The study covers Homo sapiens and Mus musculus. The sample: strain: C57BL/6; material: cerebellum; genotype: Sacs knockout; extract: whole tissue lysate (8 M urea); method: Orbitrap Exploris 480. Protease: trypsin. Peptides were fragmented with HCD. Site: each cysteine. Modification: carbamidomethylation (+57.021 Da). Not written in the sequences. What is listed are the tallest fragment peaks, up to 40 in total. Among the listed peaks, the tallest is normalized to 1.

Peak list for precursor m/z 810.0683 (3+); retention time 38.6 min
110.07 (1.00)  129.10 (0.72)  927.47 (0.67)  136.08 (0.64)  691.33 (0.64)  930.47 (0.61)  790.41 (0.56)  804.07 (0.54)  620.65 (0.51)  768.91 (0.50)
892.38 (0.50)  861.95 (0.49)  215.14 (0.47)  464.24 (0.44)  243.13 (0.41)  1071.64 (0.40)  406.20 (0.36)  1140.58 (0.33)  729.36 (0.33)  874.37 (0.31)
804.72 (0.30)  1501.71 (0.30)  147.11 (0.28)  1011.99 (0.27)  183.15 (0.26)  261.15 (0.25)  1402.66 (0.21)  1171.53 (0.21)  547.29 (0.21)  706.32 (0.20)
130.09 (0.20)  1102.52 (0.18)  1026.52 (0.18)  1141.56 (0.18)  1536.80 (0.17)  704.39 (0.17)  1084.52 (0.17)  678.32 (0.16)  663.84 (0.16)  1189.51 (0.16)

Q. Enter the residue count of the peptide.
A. 21 residues in total.

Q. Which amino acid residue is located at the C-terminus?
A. Residue: lysine (K).

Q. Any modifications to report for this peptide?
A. None.

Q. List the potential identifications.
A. EIYYHGEPISVNVHVTNNTNK
Est. probability: 99%

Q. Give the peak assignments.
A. y1+ at 147.11, y2+ at 261.15, y6+ at 691.33, y7+ at 790.41, y8+ at 927.47, y8++ at 464.24, y9+ at 1026.52, y10+ at 1140.58, y12++ at 663.84, y14+ at 1536.80, y14++ at 768.91, y16++ at 861.95, y17++ at 930.47, y18++ at 1011.99, y19+++ at 729.36, b2+ at 243.13, b3+ at 406.20, b5+ at 706.32, b7+ at 892.38, b9+ at 1102.52, b12+ at 1402.66, b13+ at 1501.71, b19++ at 1084.52, b20++ at 1141.56, y1-H2O+ at 129.10, y1-NH3+ at 130.09, b7-H2O+ at 874.37, b10-H2O+ at 1171.53, a2+ at 215.14, a5+ at 678.32, precursor-H2O+++ at 804.07, H immonium at 110.07, Y immonium at 136.08